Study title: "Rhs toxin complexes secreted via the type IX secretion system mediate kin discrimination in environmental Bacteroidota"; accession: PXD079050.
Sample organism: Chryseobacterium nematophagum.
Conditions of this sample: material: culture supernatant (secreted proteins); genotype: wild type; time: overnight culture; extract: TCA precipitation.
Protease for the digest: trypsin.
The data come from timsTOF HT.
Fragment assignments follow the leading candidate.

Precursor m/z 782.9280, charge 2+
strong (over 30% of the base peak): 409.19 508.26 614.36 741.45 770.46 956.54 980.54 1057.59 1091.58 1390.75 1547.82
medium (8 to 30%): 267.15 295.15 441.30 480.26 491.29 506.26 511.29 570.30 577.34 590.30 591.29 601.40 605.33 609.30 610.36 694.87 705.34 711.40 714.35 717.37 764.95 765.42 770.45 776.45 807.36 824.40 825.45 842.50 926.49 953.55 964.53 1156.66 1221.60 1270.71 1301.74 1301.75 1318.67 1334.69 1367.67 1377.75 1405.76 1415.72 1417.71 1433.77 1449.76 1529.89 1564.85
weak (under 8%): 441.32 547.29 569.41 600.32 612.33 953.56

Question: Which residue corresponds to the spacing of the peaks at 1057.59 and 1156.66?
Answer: A difference of 99.07 is observed; it matches valine (V), residue mass 99.07.

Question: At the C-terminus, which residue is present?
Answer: The residue is leucine or isoleucine (L/I).

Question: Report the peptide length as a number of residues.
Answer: Residue count: 14.

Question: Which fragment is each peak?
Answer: y4 at 441.30 | y5 at 569.41 | y7 at 741.45 | y8 at 842.50 | y9 at 956.54 | y10 at 1057.59 | y11 at 1156.66 | y12 at 1270.71 | b2 at 295.15 | b3 at 409.19 | b4 at 508.26 | b5 at 609.30 | b7 at 824.40 | b11 at 1221.60 | b12 at 1334.69 | b13 at 1433.77 | b13^2+ at 717.37 | b5-18 at 591.29 | b6-18 at 705.34 | b7-17 at 807.36 | b13-18 at 1415.72 | a2 at 267.15 | a4 at 480.26 | a13 at 1405.76 | p at 1564.85

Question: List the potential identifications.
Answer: FFNVTNTGDKPLVL
Posterior probability: 0.99

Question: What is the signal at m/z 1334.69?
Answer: m/z 1334.69 is b12: the first 12 residues (FFNVTNTGDKPL), charge 1+.

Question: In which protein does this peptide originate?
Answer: DUF1573 domain-containing protein (D1631_06725, A0A3M7TDI0), residues 43 to 56; number of other genes with the same peptide: 1.